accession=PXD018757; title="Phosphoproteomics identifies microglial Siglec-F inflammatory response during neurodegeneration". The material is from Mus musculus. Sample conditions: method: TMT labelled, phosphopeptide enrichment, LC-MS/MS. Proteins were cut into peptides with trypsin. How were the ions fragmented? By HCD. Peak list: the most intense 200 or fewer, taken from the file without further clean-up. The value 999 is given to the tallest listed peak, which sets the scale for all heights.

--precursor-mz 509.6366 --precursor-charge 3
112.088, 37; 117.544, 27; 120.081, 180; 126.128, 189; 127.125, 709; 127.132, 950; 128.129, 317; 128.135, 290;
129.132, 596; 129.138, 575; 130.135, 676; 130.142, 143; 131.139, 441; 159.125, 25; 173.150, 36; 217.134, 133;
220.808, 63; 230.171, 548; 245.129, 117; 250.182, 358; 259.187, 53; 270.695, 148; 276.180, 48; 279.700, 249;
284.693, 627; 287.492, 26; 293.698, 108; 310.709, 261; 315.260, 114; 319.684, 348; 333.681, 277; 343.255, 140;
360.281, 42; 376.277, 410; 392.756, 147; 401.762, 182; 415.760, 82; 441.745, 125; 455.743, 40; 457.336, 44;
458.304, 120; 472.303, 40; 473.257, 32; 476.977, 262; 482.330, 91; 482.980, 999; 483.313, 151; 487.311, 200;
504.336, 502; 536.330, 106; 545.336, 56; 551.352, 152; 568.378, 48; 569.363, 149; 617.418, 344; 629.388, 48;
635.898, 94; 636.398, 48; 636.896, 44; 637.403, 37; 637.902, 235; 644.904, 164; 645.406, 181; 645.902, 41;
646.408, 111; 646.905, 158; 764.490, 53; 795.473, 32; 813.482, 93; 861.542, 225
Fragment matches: y1 = 376.277, y2 = 504.336, y3 = 617.418, y4 = 764.490, y5 = 861.542, b1 = 343.255, b2^2+ = 250.182, b3^2+ = 333.681, b5^2+ = 455.743, y2-NH3 = 487.311, b2-NH3 = 482.330, b3-H3PO4 = 568.378, b3-H3PO4^2+ = 284.693, a1 = 315.260, parent-H3PO4^3+ = 476.977, internal-PF-CO = 217.134, internal-PF = 245.129, immonium R-NH3 = 112.088, immonium F = 120.081, cleaved tag = 230.171, reporter ion = 126.128, reporter ion = 127.125, reporter ion = 127.132, reporter ion = 128.129, reporter ion = 128.135, reporter ion = 129.132, reporter ion = 129.138, reporter ion = 130.135, reporter ion = 130.142, reporter ion = 131.139
Candidate: [TMT6plex]-LRS[Phospho]PFLQK[TMT6plex], 99%
Molecular formula: C62[13C]8H118N15[15N]2O18P; Calculated monoisotopic mass: 1525.8787 Da; Mass error: +6.0 ppm; Share of listed intensity explained: 65%; Observed mass: 1525.888 Da